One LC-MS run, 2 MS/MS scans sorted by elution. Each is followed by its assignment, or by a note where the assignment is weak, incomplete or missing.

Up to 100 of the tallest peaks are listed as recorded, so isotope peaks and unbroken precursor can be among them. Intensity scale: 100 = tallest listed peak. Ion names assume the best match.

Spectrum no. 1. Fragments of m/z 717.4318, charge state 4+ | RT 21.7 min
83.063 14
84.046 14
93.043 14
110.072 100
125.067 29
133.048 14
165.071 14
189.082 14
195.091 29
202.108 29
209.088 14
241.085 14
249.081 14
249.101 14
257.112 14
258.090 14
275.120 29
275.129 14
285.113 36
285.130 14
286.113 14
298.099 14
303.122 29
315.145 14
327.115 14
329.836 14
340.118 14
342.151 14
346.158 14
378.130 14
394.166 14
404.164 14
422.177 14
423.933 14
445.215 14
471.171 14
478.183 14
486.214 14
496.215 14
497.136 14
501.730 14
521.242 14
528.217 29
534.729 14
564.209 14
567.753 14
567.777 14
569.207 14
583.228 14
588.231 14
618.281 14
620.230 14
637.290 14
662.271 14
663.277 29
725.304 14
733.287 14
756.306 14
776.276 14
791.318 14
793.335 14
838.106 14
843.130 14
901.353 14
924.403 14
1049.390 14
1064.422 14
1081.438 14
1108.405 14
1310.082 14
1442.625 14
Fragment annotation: nothing assigned
Candidate peptides: none found

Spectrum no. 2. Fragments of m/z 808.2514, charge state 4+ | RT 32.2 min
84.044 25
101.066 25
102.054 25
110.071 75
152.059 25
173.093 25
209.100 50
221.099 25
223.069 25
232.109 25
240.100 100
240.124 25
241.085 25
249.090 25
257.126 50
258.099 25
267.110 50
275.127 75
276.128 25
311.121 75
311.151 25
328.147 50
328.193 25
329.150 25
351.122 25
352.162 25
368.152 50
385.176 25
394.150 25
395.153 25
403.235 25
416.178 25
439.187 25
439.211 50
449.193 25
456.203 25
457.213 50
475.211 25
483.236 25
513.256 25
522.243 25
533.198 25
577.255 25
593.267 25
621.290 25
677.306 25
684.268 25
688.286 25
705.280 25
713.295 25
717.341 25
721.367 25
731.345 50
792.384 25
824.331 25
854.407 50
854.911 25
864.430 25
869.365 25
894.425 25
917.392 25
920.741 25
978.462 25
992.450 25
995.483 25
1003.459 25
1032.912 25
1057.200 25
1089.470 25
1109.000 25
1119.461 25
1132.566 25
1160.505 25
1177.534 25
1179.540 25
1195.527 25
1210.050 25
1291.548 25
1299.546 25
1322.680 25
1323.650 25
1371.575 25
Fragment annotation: nothing assigned
Candidate peptides: unidentified

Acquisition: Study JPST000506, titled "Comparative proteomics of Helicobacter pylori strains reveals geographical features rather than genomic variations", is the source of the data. Conditions of this sample: organism: Helicobacter pylori. The peptides come from proteins digested with trypsin.